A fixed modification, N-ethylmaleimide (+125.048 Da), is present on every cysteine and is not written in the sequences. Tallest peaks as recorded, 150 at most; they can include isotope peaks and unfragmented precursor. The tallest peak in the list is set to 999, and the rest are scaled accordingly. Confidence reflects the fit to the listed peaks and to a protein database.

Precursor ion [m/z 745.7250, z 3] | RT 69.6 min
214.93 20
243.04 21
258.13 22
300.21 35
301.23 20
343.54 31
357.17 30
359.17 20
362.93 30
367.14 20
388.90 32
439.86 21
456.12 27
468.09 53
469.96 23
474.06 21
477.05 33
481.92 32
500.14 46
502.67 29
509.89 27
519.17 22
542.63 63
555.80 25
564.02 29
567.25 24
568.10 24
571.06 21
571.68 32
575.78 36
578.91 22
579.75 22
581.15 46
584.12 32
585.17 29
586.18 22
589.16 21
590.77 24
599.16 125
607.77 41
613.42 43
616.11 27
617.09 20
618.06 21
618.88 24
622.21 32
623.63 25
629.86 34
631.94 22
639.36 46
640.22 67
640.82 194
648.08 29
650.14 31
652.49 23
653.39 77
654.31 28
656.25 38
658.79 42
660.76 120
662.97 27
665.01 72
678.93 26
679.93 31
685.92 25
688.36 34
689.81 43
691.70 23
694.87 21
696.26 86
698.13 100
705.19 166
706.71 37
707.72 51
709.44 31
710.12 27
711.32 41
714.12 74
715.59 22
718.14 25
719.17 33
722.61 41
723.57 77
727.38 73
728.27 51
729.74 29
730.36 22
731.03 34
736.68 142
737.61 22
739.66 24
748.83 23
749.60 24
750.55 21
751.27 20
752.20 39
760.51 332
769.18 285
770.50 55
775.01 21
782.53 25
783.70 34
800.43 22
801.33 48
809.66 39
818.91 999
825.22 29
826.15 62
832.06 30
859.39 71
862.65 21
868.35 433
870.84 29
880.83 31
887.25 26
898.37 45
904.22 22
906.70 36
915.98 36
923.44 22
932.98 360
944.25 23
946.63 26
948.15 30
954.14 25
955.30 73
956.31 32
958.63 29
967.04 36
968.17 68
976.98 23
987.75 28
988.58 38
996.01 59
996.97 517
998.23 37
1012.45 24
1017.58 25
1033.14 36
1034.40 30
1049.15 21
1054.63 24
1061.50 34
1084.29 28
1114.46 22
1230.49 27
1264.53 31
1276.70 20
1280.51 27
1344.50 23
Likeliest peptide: LEGAEVVQEPVSVDGHIITSR [secure]
Modifications: none
Chemical formula: C96H159N27O34
Theoretical neutral mass: 2234.1543 Da
Precursor error: -0.5 ppm
Matched intensity: 48%
Cleavages seen: 10 of 20
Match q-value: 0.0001
Measured neutral mass: 2234.153 Da
Order taken from the database: L1-E2, G3-A4, P10-V13, D14-H16, T19-R21
Peak identities:
818.91 y15^2
996.97 y19^2
868.35 y16^2
932.98 y17^2
760.51 y14-H2O^2
769.18 y14^2
640.82 y12^2
705.19 y13^2
599.16 b6
660.76 b13-H2O^2 or b13-NH3^2
698.13 b7
696.26 y13-H2O^2
955.30 b9
500.14 b5
898.37 y8
956.31 b9+i
362.93 y3
1280.51 y12
589.16 y5
243.04 b2

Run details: The protease here was trypsin. MS2 spectra: CID, acquired on Orbitrap Fusion Lumos. Fragment m/z values are accurate only to about 0.5.